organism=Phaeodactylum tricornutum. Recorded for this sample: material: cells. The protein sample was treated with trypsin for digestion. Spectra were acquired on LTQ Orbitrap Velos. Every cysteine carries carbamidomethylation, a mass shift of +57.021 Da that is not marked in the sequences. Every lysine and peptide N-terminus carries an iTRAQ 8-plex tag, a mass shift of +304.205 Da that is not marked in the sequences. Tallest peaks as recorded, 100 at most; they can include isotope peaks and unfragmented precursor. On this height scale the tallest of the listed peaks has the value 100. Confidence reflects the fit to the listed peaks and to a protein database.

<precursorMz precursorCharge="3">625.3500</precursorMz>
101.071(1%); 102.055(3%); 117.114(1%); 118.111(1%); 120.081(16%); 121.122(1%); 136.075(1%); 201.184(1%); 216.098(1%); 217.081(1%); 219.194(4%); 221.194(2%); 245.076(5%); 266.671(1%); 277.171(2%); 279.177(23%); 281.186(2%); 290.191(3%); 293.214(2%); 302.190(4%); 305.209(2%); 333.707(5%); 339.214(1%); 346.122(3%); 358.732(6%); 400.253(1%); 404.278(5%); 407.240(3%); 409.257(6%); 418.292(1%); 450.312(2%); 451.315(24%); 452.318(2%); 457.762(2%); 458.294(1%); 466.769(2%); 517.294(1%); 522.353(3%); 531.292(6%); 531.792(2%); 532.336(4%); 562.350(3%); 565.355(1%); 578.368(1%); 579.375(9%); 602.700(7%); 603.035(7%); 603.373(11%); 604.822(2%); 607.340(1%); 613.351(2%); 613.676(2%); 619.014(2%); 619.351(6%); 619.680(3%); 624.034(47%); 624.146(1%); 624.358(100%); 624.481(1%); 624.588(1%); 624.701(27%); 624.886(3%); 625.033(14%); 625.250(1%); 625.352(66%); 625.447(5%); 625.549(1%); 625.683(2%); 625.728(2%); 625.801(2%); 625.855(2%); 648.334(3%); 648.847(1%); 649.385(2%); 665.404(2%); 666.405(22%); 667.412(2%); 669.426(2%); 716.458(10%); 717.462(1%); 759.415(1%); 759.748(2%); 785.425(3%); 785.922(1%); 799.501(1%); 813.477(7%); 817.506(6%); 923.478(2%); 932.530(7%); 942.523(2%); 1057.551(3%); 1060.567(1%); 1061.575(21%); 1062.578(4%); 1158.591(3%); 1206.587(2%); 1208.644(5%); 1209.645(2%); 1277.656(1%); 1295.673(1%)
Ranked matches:
#1 VQALTDEFSQK, 99%
Elemental formula: C69[13C]14H136N20[15N]2O26
Error: -6.7 ppm
Bonds covered: 10 of 10
Source protein: Saccharopine dehydrogenase NADP binding domain-containing protein (PHATRDRAFT_41409, B7GE54)
Location: 1080-1090
Taxon: Phaeodactylum tricornutum
Order not shown by the fragments: none
What each peak is: 451.315 = y1 +K, 579.375 = y2 +Q, 290.191 = y2++, 666.405 = y3 +S, 333.707 = y3++, 813.477 = y4 +F, 407.240 = y4++, 942.523 = y5 +E, 1057.551 = y6 +D, 1158.591 = y7 +T, 404.278 = b1 +V, 532.336 = b2 +Q, 603.373 = b3 +A, 716.458 = b4 +L, 817.506 = b5 +T, 932.530 = b6 +D, 1061.575 = b7 +E, 1208.644 = b8 +F, 1295.673 = b9 +S, 562.350 = y2-NH3, 649.385 = y3-NH3, 799.501 = b5-H2O, 1277.656 = b9-H2O, 619.351 = precursor-H2O+++, 625.352 = precursor+++, 216.098 = int. SQ, 217.081 = int. TD, 245.076 = int. DE, 346.122 = int. TDE, 101.071 = Q immonium, 102.055 = E immonium, 305.209 = cleaved tag, 117.114 = tag reporter, 118.111 = tag reporter, 121.122 = tag reporter, 452.318 = y1 isotope, 619.680 = precursor-H2O+++ isotope, 625.683 = precursor+++ isotope, 667.412 = y3 isotope, 717.462 = b4 isotope, 1062.578 = b7 isotope, 1209.645 = b8 isotope